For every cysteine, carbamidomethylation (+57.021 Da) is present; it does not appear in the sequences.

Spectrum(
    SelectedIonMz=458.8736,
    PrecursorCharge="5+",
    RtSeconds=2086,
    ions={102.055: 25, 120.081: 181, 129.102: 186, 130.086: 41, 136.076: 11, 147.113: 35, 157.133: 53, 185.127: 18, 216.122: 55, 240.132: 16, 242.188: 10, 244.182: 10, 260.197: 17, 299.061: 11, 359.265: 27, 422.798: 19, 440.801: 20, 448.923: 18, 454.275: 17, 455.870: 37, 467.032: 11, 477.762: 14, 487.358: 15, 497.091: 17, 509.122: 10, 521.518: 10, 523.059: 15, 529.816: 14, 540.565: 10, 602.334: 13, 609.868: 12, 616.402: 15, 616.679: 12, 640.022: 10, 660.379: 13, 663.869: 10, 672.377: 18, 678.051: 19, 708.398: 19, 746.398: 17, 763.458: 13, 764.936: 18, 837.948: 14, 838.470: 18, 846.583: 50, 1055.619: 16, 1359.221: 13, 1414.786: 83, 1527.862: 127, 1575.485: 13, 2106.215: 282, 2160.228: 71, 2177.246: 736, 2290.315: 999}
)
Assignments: 147.113 is y1 +K, 260.197 is y2 +L, 359.265 is y3 +V, 487.358 is y4 +K, 244.182 is y4^2, 616.402 is y5 +E, 763.458 is y6 +F, 2106.215 is y17, 2177.246 is y18 +A, 185.127 is b2 +LA, 1527.862 is b13, 129.102 is y1-H2O, 130.086 is y1-NH3, 2160.228 is y18-NH3, 157.133 is a2, 102.055 is immonium E, 120.081 is immonium F, 136.076 is immonium Y
Peptide matches:
* LAKDRTKNRYLPAFEKVLK (0.90)
Modified residues: none; Calculated mass: 2289.3321 Da; Precursor neutral mass: 2289.332 Da

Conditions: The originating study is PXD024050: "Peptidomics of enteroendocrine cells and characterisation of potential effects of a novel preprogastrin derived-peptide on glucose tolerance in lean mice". The biological material was derived from Mus musculus. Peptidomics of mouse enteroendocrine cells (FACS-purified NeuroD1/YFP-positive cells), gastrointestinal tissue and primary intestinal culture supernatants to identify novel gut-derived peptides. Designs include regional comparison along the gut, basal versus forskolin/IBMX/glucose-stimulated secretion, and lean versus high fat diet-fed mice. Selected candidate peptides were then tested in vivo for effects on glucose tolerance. These peptides were analyzed without prior protease digestion. Recorded on Q Exactive.